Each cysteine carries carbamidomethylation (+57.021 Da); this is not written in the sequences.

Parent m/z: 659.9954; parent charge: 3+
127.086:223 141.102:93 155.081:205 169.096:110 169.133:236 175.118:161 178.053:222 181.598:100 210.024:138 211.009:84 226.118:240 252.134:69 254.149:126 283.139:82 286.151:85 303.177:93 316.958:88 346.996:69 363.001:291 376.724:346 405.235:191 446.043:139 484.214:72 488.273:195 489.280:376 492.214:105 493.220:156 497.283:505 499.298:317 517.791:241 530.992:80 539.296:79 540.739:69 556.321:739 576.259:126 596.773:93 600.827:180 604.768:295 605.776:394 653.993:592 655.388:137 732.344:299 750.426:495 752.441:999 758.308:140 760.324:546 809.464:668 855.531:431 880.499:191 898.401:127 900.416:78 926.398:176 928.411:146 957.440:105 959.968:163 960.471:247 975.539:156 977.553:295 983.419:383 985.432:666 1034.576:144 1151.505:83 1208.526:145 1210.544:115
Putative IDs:
* SGDRGETGPAGP[Oxidation]AGPVGPVGAR 0.70
What each peak is:
y8	752.441
y6	556.321
y9	809.464
b11	985.432
precursor-H2O+++	653.993
b8	760.324
y8++	376.724
y5	499.298
b14-H2O++	604.768
internal GPA	226.118
internal GP-CO	127.086
internal GP	155.081
y10	880.499
y9++	405.235
y1	175.118
b11++	493.220
b10	928.411
b14-H2O	1208.526
y7	655.388
b13-H2O++	576.259
internal GPV	254.149
internal PA	169.096
a11	957.440
y3	303.177
internal PA-CO	141.102
y3-NH3	286.151
b13-H2O	1151.505
internal GPAG	283.139
y6-NH3	539.296
a10	900.416
b11-H2O++	484.214
b12-H2O++	540.739

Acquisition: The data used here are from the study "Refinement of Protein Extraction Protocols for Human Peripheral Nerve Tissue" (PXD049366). Sample species: Homo sapiens. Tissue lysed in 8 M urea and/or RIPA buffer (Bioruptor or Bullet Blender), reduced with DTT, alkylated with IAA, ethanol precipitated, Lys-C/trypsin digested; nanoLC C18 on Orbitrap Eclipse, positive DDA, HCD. Sample conditions: material: sural nerve tissue, fresh frozen; extract: RIPA buffer then 8 M urea, Bullet Blender; dose: 600 µg tissue. The proteins had been digested by trypsin. The fragmentation method was HCD, and the measurements were made on Orbitrap Eclipse.